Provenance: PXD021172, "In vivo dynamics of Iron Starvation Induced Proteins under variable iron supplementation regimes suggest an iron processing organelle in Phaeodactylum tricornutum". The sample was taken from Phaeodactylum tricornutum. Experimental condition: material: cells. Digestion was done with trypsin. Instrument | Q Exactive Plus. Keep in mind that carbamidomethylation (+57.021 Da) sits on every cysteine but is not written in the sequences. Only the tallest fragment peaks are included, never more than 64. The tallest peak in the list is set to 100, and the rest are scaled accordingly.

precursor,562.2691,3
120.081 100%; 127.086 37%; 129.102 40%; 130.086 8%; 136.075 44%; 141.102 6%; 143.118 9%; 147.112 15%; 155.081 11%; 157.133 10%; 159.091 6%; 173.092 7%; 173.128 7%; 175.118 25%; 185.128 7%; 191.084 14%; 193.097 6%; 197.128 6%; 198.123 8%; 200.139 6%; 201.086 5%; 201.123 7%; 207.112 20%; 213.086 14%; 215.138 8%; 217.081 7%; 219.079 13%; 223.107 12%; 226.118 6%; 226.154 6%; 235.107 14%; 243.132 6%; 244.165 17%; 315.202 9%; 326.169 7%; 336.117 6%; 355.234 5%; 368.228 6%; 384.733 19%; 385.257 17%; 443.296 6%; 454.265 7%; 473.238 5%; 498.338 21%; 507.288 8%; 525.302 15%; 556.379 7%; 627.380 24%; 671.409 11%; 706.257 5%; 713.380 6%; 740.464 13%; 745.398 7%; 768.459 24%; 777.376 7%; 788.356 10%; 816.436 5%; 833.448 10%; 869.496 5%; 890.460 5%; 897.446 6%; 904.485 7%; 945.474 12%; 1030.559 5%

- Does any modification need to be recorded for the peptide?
  Yes, namely oxidation on M1.

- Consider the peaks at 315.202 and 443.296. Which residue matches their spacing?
  Taking the difference yields 128.094, in agreement with lysine (K), residue mass 128.095.

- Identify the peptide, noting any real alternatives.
  M(+15.99)ATDGYDFPDIKAPK
Estimated probability: 99%
Lower-ranked matches: none close

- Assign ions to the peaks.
  imm F at 120.081; imm Y at 136.075; y1-H2O at 129.102; y7 at 768.459; y7²⁺ at 384.733; y2 at 244.165; int. PDIKA at 525.302; y1 at 147.112; a2 at 191.084; b2 at 219.079; b2-CH4SO at 155.081; y6 at 671.409; y3 at 315.202; y1-NH3 at 130.086; int. PDIK at 454.265; y5 at 556.379; int. PDI at 326.169; int. DGY at 336.117; y4 at 443.296; y2-H2O at 226.154; y9 at 1030.559; int. FPDI at 473.238

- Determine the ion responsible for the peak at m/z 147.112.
  m/z 147.112: y1, the last residue (K), charge 1+.